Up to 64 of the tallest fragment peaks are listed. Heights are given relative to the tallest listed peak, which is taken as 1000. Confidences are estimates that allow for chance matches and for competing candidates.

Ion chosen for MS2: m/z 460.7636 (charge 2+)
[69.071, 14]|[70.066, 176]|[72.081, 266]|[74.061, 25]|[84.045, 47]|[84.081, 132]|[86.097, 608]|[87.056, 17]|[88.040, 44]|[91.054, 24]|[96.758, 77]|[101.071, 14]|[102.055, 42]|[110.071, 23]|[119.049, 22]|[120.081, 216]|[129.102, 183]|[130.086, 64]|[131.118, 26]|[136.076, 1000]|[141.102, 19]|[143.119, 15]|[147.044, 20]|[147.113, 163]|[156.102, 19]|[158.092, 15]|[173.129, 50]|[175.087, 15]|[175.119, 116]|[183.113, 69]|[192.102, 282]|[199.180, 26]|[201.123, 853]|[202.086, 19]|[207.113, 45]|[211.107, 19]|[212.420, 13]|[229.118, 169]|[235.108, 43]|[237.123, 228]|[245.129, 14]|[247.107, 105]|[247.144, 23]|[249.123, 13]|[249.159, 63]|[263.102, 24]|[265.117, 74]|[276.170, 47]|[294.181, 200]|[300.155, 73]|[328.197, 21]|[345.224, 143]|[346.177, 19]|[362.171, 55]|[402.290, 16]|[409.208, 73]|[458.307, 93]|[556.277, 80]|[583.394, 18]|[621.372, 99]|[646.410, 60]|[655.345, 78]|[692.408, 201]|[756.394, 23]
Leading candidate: DIAYIGLR (firm)
Modifications: none; Monoisotopic mass: 919.5127 Da; Precursor error: -0.1 ppm; Protein: Arginase (TRIADDRAFT_52723, B3RJY7); Protein positions: 201-208
Peaks accounted for:
175.119 → y1
345.224 → y3
458.307 → y4
621.372 → y5
692.408 → y6
229.118 → b2
300.155 → b3
158.092 → y1-NH3
328.197 → y3-NH3
211.107 → b2-H2O
88.040 → a1
201.123 → a2
207.113 → internal-AY-CO
235.108 → internal-AY
86.097 → imm L/I
136.076 → imm Y
Looks chimeric with: YTVFDFK, charge 2, m/z 460.23; its peaks: y1 147.113, b2 265.117, y2 294.181, y3 409.208, y4 556.277, y5 655.345, y6 756.394

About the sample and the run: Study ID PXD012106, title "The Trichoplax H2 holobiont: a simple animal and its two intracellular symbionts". The sample originates from Trichoplax sp. H2. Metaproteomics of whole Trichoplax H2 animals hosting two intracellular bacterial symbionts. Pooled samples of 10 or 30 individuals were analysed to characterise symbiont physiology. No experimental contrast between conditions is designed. Recorded for this sample: material: whole animals. Proteolytic enzyme: trypsin. Mass spectrometer Q Exactive, fragmentation HCD.